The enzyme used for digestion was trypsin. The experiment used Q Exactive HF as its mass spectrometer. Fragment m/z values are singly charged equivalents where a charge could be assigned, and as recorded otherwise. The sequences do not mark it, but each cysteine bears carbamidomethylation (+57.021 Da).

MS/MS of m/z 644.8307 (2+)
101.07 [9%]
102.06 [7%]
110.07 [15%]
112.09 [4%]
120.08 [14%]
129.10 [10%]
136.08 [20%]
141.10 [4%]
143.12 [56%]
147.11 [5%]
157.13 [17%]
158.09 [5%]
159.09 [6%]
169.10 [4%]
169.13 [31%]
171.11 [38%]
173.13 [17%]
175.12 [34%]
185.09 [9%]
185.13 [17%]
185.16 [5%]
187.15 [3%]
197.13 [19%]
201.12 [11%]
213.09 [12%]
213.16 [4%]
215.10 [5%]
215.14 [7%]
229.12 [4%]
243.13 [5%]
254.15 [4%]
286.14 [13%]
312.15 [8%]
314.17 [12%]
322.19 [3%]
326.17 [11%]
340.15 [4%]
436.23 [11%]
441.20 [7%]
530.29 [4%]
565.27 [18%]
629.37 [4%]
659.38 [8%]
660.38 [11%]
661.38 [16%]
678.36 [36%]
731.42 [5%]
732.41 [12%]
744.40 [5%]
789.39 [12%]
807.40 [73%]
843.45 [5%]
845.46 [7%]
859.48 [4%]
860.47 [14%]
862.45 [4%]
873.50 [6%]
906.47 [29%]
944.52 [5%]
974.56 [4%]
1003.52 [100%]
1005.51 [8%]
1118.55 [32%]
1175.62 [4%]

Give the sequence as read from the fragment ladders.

The precursor ion at m/z 644.8307 carries charge 2+, so its neutral mass is 1287.647 Da.

y series, read from the C-terminus, beginning at water plus a proton (19.018):
y1 175.12: +156.10 = R
y2 322.19: +147.07 = F
y3 436.23: +114.04 = N
y4 565.27: +129.04 = E
y5 678.36: +113.09 = L/I
y6 807.40: +129.04 = E
y7 906.47: +99.07 = V
y8 1003.52: +97.05 = P
y9 1118.55: +115.03 = D
End of the y ladder to MH+: 170.10 = maybe A + V, or G + L/I; order not shown

b series, read from the N-terminus, starting from a proton (1.007):
b2 171.11: +170.10 = maybe A + V, or G + L/I; order not shown
b3 286.14: +115.03 = D

Combined: {170.10}DPVELENFR. These steps give only the mass of each gap. L = Leu or Ile.

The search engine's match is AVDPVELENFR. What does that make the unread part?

The gap of 170.10 is AV, calculated 170.106.
Peptide mass: 1287.646 Da (calculated).

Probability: 99%
Fragment assignments:
mz,ion
175.12,y1+
322.19,y2+
436.23,y3+
565.27,y4+
678.36,y5+
807.40,y6+
906.47,y7+
1003.52,y8+
1118.55,y9+
171.11,b2+
286.14,b3+
158.09,y1-NH3+
789.39,y6-H2O+
143.12,a2+
169.13,internal-PV-CO
185.09,internal-DP-CO
197.13,internal-PV
201.12,internal-VE-CO
213.09,internal-DP
215.10,internal-VD
229.12,internal-VE
312.15,internal-VDP
326.17,internal-PVE
441.20,internal-DPVE
102.06,immonium E
112.09,immonium R-NH3
120.08,immonium F